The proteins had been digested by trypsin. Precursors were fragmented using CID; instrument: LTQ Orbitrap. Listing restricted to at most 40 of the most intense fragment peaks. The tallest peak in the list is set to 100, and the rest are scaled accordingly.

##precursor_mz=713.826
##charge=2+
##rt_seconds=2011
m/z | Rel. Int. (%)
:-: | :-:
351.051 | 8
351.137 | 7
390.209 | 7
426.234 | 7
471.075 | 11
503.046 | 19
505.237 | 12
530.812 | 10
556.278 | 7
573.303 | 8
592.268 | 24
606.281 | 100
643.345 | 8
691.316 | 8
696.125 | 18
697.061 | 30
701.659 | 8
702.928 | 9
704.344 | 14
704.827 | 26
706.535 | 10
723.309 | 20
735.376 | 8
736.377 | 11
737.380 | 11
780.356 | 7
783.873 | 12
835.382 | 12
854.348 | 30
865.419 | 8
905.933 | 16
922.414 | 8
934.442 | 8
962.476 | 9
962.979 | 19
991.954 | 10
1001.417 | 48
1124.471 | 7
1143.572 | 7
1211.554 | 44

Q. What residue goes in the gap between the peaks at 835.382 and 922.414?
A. The match is serine (S): gap 87.032, residue mass 87.032.

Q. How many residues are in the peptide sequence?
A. 13 residues.

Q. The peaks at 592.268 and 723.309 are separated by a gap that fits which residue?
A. The gap equals 131.041 and corresponds to methionine (M), which has a residue mass of 131.040.

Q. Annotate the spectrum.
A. {"y4": 390.209, "y5 +D": 505.237, "y6 +S": 592.268, "y7 +M": 723.309, "y8 +M": 854.348, "y9 +F": 1001.417, "y11 +PI": 1211.554, "y11^2": 606.281, "b4": 426.234, "b5 +F": 573.303, "b6 +M": 704.344, "b7 +M": 835.382, "b8 +S": 922.414, "b10 +DS": 1124.471, "b5-NH3": 556.278, "precursor-H2O^2": 704.827}

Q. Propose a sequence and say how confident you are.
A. TNPIFMMSDSGAR
ID confidence: very strong, 99%

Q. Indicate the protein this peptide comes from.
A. DNA-directed RNA polymerase subunit beta' (rpoC, P0C1T4), residues 727 to 739 (not unique: other genes encoding it, 1).

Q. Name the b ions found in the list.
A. b4, b5, b6, b7, b8 and b10.

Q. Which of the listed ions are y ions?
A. y4, y5, y6, y7, y8, y9 and y11.

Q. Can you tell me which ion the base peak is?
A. The ion observed at m/z 606.281 is y11^2. It represents the last 11 residues (PIFMMSDSGAR), charge 2+.